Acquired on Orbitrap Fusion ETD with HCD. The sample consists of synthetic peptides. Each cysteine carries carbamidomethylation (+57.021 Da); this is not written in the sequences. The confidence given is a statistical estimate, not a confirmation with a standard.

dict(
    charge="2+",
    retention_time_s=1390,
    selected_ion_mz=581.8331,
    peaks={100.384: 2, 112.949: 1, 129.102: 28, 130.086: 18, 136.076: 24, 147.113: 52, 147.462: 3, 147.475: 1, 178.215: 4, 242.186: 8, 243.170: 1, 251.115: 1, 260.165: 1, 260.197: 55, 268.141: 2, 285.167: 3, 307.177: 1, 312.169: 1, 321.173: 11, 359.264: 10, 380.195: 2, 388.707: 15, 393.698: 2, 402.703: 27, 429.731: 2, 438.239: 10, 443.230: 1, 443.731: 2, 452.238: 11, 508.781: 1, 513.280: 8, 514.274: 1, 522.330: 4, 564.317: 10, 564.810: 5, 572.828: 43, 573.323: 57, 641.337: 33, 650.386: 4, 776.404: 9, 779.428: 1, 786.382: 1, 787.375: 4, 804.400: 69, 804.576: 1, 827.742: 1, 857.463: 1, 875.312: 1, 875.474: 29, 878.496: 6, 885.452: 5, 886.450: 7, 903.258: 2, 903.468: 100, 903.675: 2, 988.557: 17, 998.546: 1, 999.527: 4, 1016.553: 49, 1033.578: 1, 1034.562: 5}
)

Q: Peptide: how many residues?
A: Residue count: 9.

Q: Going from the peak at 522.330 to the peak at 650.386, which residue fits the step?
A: The observed gap, 128.056, agrees with the residue mass of glutamine (Q), 128.059.

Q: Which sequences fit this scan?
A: QRVEQYVLK (confidence 99%)

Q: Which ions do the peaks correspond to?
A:
- y(1), 147.113
- y(2), 260.197
- y(3), 359.264
- y(4), 522.330
- y(5), 650.386
- y(6), 779.428
- y(7), 878.496
- b(2), 285.167
- b(4), 513.280
- b(5), 641.337
- b(5)++, 321.173
- b(6), 804.400
- b(6)++, 402.703
- b(7), 903.468
- b(7)++, 452.238
- b(8), 1016.553
- b(8)++, 508.781
- y(1)-H2O, 129.102
- y(1)-NH3, 130.086
- y(2)-H2O, 242.186
- y(2)-NH3, 243.170
- b(2)-NH3, 268.141
- b(5)-H2O++, 312.169
- b(6)-H2O, 786.382
- b(6)-NH3, 787.375
- b(6)-H2O++, 393.698
- b(7)-H2O, 885.452
- b(7)-H2O++, 443.230
- b(8)-H2O, 998.546
- b(8)-NH3, 999.527
- a(6), 776.404
- a(7), 875.474
- a(8), 988.557
- precursor-H2O++, 572.828
- precursor-NH3++, 573.323
- Imm-Y, 136.076

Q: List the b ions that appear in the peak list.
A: b2, b4, b5, b6, b7 and b8.